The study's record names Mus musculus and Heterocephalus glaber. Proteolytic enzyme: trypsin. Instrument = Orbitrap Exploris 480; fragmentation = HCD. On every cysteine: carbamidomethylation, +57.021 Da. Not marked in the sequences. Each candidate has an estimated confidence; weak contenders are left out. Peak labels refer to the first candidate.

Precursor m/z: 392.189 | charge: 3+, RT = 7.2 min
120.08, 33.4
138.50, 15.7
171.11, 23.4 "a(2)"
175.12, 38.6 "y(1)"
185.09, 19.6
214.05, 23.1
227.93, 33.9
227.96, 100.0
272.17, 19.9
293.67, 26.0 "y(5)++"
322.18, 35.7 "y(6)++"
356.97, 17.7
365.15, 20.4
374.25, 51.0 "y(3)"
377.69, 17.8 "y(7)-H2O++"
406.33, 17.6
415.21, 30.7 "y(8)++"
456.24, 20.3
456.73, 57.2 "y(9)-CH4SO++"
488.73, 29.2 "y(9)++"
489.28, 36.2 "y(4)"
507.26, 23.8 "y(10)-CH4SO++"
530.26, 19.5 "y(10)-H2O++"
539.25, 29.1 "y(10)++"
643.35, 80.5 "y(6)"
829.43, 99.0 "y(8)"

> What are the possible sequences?
PTM[Oxidation]GEGPDKAR
Chance of being right: 99%